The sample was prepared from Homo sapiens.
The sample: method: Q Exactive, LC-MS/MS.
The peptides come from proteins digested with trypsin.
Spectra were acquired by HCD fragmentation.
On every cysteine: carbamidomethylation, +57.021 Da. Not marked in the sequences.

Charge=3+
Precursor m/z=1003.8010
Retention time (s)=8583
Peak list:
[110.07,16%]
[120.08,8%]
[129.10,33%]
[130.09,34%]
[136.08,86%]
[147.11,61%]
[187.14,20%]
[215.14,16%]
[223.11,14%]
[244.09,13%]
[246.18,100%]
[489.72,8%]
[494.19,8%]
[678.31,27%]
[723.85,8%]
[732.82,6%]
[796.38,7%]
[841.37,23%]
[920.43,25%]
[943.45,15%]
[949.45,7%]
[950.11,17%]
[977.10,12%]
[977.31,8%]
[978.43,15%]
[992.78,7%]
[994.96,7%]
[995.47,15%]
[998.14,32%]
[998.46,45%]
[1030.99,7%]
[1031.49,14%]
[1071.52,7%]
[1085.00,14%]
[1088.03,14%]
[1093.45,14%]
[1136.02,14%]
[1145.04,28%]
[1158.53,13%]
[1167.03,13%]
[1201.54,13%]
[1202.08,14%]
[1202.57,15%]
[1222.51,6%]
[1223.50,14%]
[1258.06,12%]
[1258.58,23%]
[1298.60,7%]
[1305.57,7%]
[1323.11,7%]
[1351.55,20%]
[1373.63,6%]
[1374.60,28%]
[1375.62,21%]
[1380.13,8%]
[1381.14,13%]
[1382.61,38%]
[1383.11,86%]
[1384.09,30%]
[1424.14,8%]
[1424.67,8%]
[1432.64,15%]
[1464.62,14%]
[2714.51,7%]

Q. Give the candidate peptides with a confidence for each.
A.
  YSNENLDLARAQAVLEEDHYGMEDVK (confidence 99%)

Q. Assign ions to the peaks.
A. 110.07 (imm(H)), 129.10 (y_1-H2O), 130.09 (y_1-NH3), 136.08 (imm(Y)), 147.11 (y_1), 223.11 (a_2), 244.09 (int. NE), 246.18 (y_2), 489.72 (y_8^2), 494.19 (b_4), 678.31 (y_6), 723.85 (b_13^2), 732.82 (y_12^2), 841.37 (y_7), 920.43 (y_24^3), 949.45 (y_25^3), 978.43 (y_8), 995.47 (y_17^2), 998.14 (p-NH3^3), 1030.99 (y_18^2), 1031.49 (y_18^2 iso1), 1085.00 (b_19^2), 1093.45 (y_9), 1136.02 (y_20-H2O^2), 1145.04 (y_20^2), 1222.51 (y_10), 1258.58 (y_22^2), 1323.11 (y_23^2), 1351.55 (y_11), 1373.63 (b_24-H2O^2), 1380.13 (y_24^2), 1382.61 (b_24^2), 1383.11 (b_24^2 iso1), 1464.62 (y_12)